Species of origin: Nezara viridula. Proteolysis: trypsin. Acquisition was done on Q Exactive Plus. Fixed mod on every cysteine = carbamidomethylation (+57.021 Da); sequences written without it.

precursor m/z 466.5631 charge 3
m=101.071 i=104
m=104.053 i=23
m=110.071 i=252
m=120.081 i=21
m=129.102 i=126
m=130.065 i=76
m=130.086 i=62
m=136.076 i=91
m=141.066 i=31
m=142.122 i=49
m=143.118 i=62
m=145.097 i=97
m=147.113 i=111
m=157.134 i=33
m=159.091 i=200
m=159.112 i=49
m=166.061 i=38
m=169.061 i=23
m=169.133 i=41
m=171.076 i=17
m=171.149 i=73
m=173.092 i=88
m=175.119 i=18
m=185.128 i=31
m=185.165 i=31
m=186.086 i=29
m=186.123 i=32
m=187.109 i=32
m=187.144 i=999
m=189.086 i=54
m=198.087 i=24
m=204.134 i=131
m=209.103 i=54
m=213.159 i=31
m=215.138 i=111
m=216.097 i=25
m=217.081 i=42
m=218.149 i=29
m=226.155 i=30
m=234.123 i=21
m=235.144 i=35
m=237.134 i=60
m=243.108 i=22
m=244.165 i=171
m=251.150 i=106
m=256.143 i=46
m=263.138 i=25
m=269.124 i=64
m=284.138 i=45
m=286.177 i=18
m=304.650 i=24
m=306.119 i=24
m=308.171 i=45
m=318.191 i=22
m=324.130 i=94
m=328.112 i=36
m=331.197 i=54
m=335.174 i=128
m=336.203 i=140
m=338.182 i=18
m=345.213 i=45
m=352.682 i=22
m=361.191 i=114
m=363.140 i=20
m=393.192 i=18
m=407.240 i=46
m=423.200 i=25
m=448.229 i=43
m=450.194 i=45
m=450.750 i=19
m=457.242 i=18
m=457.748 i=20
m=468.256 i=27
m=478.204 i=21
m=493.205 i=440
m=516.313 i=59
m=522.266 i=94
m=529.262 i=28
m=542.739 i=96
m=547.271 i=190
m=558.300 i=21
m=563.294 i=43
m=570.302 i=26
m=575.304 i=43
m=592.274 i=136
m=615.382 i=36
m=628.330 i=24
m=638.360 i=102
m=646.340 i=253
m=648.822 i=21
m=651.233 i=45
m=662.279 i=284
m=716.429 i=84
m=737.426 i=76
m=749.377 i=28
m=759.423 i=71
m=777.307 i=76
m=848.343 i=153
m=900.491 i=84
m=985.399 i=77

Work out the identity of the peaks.
- 147.11: y_1
- 204.13: y_2
- 335.17: y_3
- 662.28: y_6
- 777.31: y_7
- 848.34: y_8
- 985.40: y_9
- 493.21: y_9^2+
- 542.74: y_10^2+
- 592.27: y_11^2+
- 648.82: y_12^2+
- 215.14: b_2
- 129.10: y_1-H2O
- 130.09: y_1-NH3
- 186.12: y_2-H2O
- 187.11: y_2-NH3
- 187.14: a_2
- 185.17: internal IV-CO
- 209.10: internal HA
- 213.16: internal IV
- 237.13: internal VH
- 308.17: internal VHA
- 324.13: internal HAD
- 328.11: internal DPD
- 336.20: internal VVH
- 407.24: internal VVHA
- 423.20: internal VHAD
- 104.05: imm M
- 110.07: imm H

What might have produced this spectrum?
{"TIVVHADPDDMGK": 0.99}
Likely also present: LHSQPWVSDTPK (3+, m/z 465.57): y_2 244.17, b_2 251.15, b_3 338.18, y_3 345.21, y_5 547.27, b_5 563.29, y_6 646.34, b_6 749.38